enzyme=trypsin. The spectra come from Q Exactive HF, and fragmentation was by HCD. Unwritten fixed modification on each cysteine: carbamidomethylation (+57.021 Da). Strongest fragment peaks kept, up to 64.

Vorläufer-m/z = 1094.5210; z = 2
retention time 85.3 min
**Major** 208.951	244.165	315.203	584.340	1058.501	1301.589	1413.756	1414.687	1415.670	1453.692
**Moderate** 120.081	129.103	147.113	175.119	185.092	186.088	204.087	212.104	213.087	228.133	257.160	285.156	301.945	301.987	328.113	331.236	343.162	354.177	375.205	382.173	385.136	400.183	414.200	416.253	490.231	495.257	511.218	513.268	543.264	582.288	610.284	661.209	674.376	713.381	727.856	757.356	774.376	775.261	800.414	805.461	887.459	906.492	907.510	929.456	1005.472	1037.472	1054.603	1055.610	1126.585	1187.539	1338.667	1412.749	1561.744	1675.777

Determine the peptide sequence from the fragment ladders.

The precursor is at m/z 1094.5210, its charge is 2+, and its neutral mass is 2187.027 Da.

y series, read from the C-terminus, beginning at water plus a proton (19.018):
y1 147.113: +128.095 = K
y2 244.165: +97.052 = P
y3 315.203: +71.038 = A
y4 416.253: +101.050 = T
y6 584.340: +168.087 = tentatively A + P, order unknown
y7 713.381: +129.041 = E
y8 800.414: +87.033 = S
y9 929.456: +129.042 = E
y10 1058.501: +129.045 = E
y11 1187.539: +129.038 = E
y12 1301.589: +114.050 = N
y13 1414.687: +113.098 = L/I
y14 1561.744: +147.057 = F
y15 1675.777: +114.033 = N
Last y ion to whole peptide (MH+): 512.26 = residues left unassigned

For the b series, read from the N-terminus and start from a proton (1.007):
b(n) 186.088: +185.081 = tentatively A + N, or G + Q, order unknown
b(n) 285.156: +99.068 = V
b(n) 400.183: +115.027 = D
b(n) 513.268: +113.085 = L/I
b(n) 774.376: +261.108 = tentatively F + N, order unknown
b(n) 887.459: +113.083 = L/I

Reading, N- to C-terminus: [185.081]VDLNFLNEEESE[168.087]TAPK (unresolved stretches are given as masses). L is written for L/I.

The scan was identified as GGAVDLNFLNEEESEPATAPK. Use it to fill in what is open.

185.081 Da is GGA, whose residues add up to 185.080.
168.087 Da is PA, whose residues add up to 168.090.
Total: 2187.033 Da calculated, 2187.027 Da from the precursor.

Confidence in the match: confident
What each peak is: immonium F (120.081); y1-H2O (129.103); y1 (147.113); b3 (186.088); int. LN (228.133); y2 (244.165); a4 (257.160); b4 (285.156); y3 (315.203); int. DLN (343.162); int. LNF (375.205); b5-H2O (382.173); b5 (400.183); y4 (416.253); int. DLNF (490.231); b6-H2O (495.257); b6 (513.268); y6 (584.340); b7-NH3 (610.284); y7 (713.381); b8-NH3 (757.356); b8 (774.376); y8 (800.414); b9 (887.459); y9 (929.456); y10 (1058.501); y11 (1187.539); y12 (1301.589); y13 (1414.687); y14 (1561.744); y15 (1675.777)
Further peaks fit a co-eluting peptide: NPGM[+15.9949]EDDPTCGPIIDDIAIK, charge 2, m/z 1093.99; its peaks: b2 (212.104); y3 (331.236); y6 (674.376); b7 (775.261); y13 (1412.749)